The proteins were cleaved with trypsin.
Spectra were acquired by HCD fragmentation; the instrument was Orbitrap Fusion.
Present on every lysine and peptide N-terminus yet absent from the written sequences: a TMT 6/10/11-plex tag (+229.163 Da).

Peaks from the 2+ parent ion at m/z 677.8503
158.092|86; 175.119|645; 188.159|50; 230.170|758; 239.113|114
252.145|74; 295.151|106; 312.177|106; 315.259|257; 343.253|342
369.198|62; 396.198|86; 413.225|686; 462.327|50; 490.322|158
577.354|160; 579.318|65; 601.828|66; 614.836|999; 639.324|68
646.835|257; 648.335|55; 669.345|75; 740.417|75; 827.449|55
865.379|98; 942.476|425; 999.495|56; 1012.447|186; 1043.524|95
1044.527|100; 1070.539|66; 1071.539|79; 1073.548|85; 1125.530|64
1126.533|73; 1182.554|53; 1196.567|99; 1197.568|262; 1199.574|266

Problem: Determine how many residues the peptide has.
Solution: Number of residues: 9.

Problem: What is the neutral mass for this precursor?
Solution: Using (m/z − 1.00728) × 2, the mass is 1353.686 Da.

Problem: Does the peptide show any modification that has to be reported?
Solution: No, none.

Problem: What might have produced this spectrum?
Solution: LFSYSDTHR - 99%

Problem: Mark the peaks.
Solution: 230.170 is cleaved tag, 413.225 is y3, 175.119 is y1, 942.476 is b6, 343.253 is b1, 315.259 is a1, 1012.447 is y8, 577.354 is b3, 490.322 is b2, 239.113 is int. TH, 295.151 is y2-NH3, 312.177 is y2, 1044.527 is b7 isotope, 865.379 is y7, 1043.524 is b7, 158.092 is y1-NH3, 396.198 is y3-NH3, 740.417 is b4, 827.449 is b5, 462.327 is a2

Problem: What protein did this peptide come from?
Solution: Catalase (Cat, P17336), residues 353 to 361.

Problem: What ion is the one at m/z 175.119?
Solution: The peak at m/z 175.119 is assigned to y1, which represents the last residue (R), charge 1+.